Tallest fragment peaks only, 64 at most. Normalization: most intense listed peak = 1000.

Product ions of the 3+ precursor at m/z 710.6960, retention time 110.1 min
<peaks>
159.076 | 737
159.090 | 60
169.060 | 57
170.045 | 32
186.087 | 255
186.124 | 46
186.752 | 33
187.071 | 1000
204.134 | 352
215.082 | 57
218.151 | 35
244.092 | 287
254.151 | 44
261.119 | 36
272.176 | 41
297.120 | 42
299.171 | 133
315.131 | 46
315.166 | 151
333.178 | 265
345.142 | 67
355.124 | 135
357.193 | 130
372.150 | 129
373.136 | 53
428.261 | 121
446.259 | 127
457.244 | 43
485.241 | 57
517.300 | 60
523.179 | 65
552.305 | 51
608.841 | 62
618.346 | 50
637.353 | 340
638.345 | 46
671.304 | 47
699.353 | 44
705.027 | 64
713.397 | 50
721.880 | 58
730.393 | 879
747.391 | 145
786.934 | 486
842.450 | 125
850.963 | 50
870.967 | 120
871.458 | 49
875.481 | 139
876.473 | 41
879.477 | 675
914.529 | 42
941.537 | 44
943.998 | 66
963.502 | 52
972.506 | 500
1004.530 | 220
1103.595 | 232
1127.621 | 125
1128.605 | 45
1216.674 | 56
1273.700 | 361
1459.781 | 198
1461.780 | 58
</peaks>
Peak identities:
187.071: b2
730.393: y13²⁺
159.076: a2
879.477: y16²⁺
972.506: y18²⁺
786.934: y14²⁺
1273.700: y12
204.134: y2
637.353: y12²⁺
244.092: b3
333.178: y3
186.087: internal GQ
1103.595: y10
1004.530: y9
1459.781: y13
315.166: y3-H2O
747.391: y7
875.481: y8
355.124: b4-H2O
299.171: internal GQI
357.193: internal IWG
372.150: internal GEGQ
446.259: y4
842.450: y15-NH3²⁺
870.967: y16-NH3²⁺
345.142: a4
943.998: y17²⁺
705.027: precursor-NH3³⁺
608.841: y11²⁺
517.300: y5
159.090: Imm-W
721.880: y13-NH3²⁺
169.060: b2-H2O
1216.674: y11
373.136: b4
963.502: y18-H2O²⁺
552.305: y10²⁺
618.346: y6
850.963: y15²⁺
671.304: b7
315.131: internal EGQ
186.124: y2-H2O
297.120: internal EGQ-H2O
Best candidate: GEGEGQIWGLVEKETAIEGK
How sure: very high, 99%
Could also be: none in contention
Mods: none; Theoretical neutral mass: 2129.0641 Da; Error: +1.0 ppm; Intensity explained: 89%; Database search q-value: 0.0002

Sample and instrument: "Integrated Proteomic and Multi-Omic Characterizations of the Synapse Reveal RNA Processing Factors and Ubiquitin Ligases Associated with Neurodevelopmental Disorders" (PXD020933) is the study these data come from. Species listed for the study: Homo sapiens and Mus musculus. Conditions of this sample: material: fetal cortex; time: third trimester; extract: postsynaptic density fraction. Cleavage enzyme: trypsin. Mass spectrometer: Q Exactive. Fragmentation method: HCD.